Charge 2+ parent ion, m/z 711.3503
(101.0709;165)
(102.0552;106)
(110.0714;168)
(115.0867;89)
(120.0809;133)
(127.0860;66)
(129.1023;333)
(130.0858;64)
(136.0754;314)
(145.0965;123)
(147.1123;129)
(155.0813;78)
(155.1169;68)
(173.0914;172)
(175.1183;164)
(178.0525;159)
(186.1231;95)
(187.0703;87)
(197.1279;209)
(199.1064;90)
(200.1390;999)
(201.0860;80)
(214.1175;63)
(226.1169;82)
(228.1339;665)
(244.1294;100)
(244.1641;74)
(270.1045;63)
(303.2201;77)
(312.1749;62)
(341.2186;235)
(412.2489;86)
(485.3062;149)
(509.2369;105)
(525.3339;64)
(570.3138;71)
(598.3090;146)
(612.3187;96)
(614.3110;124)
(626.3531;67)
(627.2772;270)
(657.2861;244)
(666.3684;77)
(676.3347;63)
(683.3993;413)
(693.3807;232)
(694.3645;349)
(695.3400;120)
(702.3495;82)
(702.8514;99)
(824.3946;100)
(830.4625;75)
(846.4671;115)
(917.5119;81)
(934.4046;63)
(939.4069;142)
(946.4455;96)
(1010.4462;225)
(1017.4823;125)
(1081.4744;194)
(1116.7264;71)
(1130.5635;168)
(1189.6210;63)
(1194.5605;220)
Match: [+57.0215]-GILAADESVGSM[+15.9949]AK
Confidence: likely
Explained peaks: 102.06 [imm E], 129.10 [y(1)-H2O], 130.09 [y(1)-NH3], 147.11 [y(1)], 200.14 [a(2)], 226.12 [internal-SVG-H2O], 228.13 [b(2)], 244.13 [internal-SVG], 341.22 [b(3)], 412.25 [b(4)], 509.24 [y(5)], 598.31 [b(6)], 695.34 [y(7)], 702.35 [p-H2O 2+], 702.85 [p-H2O 2+ isotope], 824.39 [y(8)], 939.41 [y(9)], 946.45 [y(10)-CH4SO], 1010.45 [y(10)], 1017.48 [y(11)-CH4SO], 1081.47 [y(11)], 1130.56 [y(12)-CH4SO], 1194.56 [y(12)]

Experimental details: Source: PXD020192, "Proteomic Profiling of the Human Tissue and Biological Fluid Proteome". Origin (species): Homo sapiens. Sample conditions: material: medulla oblongata; clinical group: normal. The peptides come from proteins digested with trypsin. Instrument = Q Exactive HF; fragmentation = HCD.